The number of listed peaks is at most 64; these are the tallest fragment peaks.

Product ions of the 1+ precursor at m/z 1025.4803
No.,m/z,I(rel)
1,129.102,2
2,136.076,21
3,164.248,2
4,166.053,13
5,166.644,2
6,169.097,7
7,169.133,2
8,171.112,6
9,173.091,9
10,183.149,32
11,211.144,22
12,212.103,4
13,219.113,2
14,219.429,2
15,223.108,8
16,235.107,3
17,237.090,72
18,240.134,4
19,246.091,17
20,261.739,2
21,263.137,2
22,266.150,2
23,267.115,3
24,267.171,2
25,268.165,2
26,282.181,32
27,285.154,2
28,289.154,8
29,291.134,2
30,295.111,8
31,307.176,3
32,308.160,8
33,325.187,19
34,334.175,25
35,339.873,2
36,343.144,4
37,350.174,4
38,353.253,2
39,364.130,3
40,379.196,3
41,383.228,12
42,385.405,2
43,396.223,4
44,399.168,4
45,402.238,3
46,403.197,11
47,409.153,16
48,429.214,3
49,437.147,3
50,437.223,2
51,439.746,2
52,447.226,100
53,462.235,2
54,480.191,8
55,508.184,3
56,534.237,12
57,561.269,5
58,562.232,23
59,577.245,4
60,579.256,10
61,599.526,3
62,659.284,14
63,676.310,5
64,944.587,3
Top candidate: VAYMNPIAM(+15.99) [0.99]
Monoisotopic mass: 1024.4722 Da | Precursor mass error: +0.8 ppm | Intensity explained: 79% | Bonds covered: 7 of 8 | Residues the ladder does not order: V1-A2
Matched peaks: imm Y 136.08, y1 166.05, b2 171.11, y2-CH4SO 173.09, int. PI-CO 183.15, int. PI 211.14, int. NP 212.10, int. AY 235.11, y2 237.09, int. MN 246.09, int. YM-CO 267.12, int. PIA 282.18, int. YM 295.11, int. NPI 325.19, b3 334.18, int. MNP 343.14, y3 350.17, y4-CH4SO 383.23, int. NPIA 396.22, int. YMN 409.15, y4-H2O 429.21, y4 447.23, int. AYMN 480.19, y5 561.27, b5-NH3 562.23, b5 579.26, b6-NH3 659.28, b6 676.31

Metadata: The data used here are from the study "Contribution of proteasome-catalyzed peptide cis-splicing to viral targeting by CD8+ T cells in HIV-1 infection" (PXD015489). The specimen is from Homo sapiens. Recorded for this sample: strain: CD4.221 HLA-C*03:03 transfectant; material: B cell line cells; treatment: HIV-1 NL4-3 infection; extract: HLA class I-bound peptides (W6/32 immunoprecipitation). The peptides were analyzed without enzymatic digestion. The peptides were measured on Orbitrap Fusion Lumos.